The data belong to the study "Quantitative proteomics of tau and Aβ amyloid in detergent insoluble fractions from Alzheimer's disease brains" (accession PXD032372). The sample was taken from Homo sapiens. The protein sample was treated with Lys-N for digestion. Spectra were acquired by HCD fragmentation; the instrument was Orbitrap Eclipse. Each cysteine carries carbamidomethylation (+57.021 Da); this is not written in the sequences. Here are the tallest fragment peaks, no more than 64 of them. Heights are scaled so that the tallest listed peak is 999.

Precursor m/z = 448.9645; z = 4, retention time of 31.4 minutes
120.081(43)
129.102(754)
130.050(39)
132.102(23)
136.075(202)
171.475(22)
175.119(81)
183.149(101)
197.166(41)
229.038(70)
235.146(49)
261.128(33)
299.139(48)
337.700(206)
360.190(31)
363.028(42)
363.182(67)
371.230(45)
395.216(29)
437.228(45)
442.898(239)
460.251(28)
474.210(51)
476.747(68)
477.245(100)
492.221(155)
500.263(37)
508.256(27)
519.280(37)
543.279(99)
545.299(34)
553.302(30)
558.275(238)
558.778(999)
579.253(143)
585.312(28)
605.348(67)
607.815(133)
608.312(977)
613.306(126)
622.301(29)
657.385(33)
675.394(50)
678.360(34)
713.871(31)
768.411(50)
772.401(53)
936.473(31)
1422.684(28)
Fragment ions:
- 363.182: y3 +RGM
- 492.221: y4 +E
- 579.253: y5 +S
- 371.230: b3 +KLE
- 500.263: b4 +E
- 543.279: b10(2+)
- 474.210: y4-H2O
- 553.302: b5-H2O
- 477.245: b9-NH3(2+)
Peptide matches: {"KLEEAEKAADESERGM": "highly likely"}
PTMs: none
Molecular formula: C72H121N21O30S
Error: -1.1 ppm
Share of listed intensity explained: 12%
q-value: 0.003
Measured neutral mass: 1791.829 Da
Residues the ladder does not order: K1-E3, A5-D10, R14-M16